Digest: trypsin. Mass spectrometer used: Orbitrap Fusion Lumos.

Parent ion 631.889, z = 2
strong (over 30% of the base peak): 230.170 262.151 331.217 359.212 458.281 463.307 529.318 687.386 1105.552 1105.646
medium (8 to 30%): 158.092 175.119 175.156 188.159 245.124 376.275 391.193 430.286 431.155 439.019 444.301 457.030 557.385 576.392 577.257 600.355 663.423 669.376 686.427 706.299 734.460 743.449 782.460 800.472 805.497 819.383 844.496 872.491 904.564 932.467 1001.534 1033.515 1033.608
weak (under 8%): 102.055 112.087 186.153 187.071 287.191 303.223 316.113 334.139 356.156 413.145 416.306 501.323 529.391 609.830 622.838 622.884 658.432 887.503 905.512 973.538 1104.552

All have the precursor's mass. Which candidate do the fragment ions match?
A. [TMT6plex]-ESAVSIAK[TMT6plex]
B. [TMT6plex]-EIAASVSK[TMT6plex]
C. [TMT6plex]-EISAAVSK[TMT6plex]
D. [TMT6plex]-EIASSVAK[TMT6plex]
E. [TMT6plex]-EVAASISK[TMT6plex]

Answer: E
Ion matches (b and y): 4 for A, 6 for B, 6 for C, 4 for D and 14 for E.

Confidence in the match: secure, 99%
Assigned peaks:
  102.055 immonium E
  230.170 whole tag
  331.217 a1
  359.212 b1
  376.275 y1
  430.286 a2
  458.281 b2
  463.307 y2
  501.323 a3
  529.318 b3
  576.392 y3
  600.355 b4
  622.884 p-H2O++
  663.423 y4
  669.376 b5-H2O
  687.386 b5
  734.460 y5
  782.460 b6-H2O
  800.472 b6
  805.497 y6
  887.503 b7
  904.564 y7